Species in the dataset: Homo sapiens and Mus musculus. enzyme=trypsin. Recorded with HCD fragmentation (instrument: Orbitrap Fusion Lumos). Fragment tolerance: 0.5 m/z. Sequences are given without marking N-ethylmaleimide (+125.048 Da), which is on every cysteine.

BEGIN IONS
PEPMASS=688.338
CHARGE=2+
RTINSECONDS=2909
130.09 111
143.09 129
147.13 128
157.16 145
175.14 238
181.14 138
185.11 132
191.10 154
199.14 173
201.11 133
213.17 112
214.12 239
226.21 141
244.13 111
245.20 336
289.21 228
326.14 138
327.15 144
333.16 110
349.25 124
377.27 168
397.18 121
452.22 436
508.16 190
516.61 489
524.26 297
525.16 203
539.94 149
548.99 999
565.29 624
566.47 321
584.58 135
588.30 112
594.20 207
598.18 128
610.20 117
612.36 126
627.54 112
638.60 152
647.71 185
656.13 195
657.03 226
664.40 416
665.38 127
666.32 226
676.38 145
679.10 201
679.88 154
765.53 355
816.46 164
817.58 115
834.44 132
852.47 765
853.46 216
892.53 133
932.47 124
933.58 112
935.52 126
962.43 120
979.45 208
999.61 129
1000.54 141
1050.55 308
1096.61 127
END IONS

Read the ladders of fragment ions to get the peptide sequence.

The precursor at m/z 688.338 with charge 2+ has a neutral mass of 1374.661 Da.

y-ion series, C-terminus onward, starting at 19.018 (water plus a proton):
y1 175.14: +156.12 = R
y2 289.21: +114.07 = N
y3 452.22: +163.01 = Y
y4 565.29: +113.07 = L/I
y5 664.40: +99.11 = V
y6 765.53: +101.13 = T
y7 852.47: +86.94 = S
y8 999.61: +147.14 = perhaps F, or M(+15.99)
y9 1096.61: +97.00 = P
Step from the final y ion to the whole peptide (MH+): 279.06 = a stretch that the mass alone does not identify

From a start of one proton (1.007), the b ions read from the N-terminal end:
b? 377.27: +376.26 = a stretch that the mass alone does not identify
b? 524.26: +146.99 = perhaps F, or M(+15.99)

Together the steps give (279.06 Da)P(146.99 Da)STVLYNR, with each open stretch written as its mass. L stands for leucine or isoleucine, which have the same mass.

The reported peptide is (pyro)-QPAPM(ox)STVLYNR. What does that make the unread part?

279.06 = (pyro)-QPA (calculated 279.122)
146.99 = M(ox) (calculated 147.035)
Its calculated mass is 1374.660 Da, and the precursor gives 1374.661.

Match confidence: high
Peak identities:
ion	m/z
y1 +R	175.14
y2 +N	289.21
y3 +Y	452.22
y4 +L	565.29
y5 +V	664.40
y6 +T	765.53
y7 +S	852.47
y8 +M(ox)	999.61
y9 +P	1096.61
y9^2	548.99
b4	377.27
b5 +M(ox)	524.26
y1-H2O	157.16
y7-H2O	834.44
b2-H2O	191.10
b6-NH3	594.20
a2	181.14
a4	349.25
y5+i	665.38
y7+i	853.46